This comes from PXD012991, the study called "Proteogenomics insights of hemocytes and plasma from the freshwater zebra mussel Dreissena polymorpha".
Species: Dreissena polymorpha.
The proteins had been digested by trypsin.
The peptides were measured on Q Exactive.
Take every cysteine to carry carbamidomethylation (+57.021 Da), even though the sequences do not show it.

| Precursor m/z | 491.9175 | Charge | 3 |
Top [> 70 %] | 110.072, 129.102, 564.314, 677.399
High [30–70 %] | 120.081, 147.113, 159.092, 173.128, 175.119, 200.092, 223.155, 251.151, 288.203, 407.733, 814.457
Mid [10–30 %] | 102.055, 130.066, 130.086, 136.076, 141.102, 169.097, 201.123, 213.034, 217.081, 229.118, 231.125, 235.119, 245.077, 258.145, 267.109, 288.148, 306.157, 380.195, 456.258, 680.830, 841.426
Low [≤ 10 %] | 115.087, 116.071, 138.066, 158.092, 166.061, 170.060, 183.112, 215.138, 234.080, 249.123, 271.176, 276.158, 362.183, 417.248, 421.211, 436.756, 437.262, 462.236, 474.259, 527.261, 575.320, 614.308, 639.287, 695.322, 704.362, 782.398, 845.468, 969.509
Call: LDEFKHELWEK [99%]
Modifications: none | Formula: C69H100N16O20 | Error: +0.5 ppm | Share of listed intensity explained: 36% | Bond coverage: 9 of 10 | Observed mass: 1472.731 Da
Peak assignments:
m/z 102.055: imm. E
m/z 110.072: imm. H
m/z 120.081: imm. F
m/z 129.102: y1-H2O
m/z 130.066: y2-NH3++
m/z 130.086: y1-NH3
m/z 147.113: y1
m/z 159.092: imm. W
m/z 201.123: a2
m/z 229.118: b2
m/z 258.145: y2-H2O
m/z 276.158: y2
m/z 362.183: int HEL-H2O
m/z 380.195: int HEL
m/z 421.211: y6++
m/z 462.236: y3
m/z 575.320: y4
m/z 614.308: y9-H2O++
m/z 680.830: y10++
m/z 704.362: y5
m/z 841.426: y6
m/z 969.509: y7
Looks chimeric with: APHIFEIR/2 at m/z 491.78, with b2 169.097, y1 175.119, y2 288.203, b3 306.157, y3 417.248, y4 564.314, y5 677.399, y6 814.457